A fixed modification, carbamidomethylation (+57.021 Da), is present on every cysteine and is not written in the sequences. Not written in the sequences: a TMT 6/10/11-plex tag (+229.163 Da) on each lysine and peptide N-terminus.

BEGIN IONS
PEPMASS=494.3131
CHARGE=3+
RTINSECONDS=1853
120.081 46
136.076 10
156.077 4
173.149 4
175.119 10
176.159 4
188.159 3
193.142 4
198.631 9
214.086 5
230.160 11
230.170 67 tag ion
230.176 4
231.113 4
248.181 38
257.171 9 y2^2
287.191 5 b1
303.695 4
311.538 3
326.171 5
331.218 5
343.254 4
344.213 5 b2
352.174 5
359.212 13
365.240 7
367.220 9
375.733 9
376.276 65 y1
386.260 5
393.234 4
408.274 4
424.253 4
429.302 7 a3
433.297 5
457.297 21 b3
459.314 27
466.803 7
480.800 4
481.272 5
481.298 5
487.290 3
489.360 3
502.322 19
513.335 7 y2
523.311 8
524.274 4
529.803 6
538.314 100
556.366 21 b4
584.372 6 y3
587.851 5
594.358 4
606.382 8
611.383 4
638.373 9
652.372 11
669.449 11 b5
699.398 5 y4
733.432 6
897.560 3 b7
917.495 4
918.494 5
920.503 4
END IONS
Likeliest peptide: GGIVLIDAHK [confident]
Modifications: only the fixed ones
Molecular formula: C62[13C]8H119N15[15N]2O17
Error: -0.3 ppm
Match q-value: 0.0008
Organism: Rattus norvegicus
Precursor neutral mass: 1479.917 Da
Order not fixed by the main ion series: none

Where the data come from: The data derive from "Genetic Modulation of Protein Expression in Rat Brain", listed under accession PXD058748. This one is from Rattus norvegicus. The sample: material: whole brain. The protein sample was treated with trypsin for digestion. Setup: Orbitrap Fusion, HCD.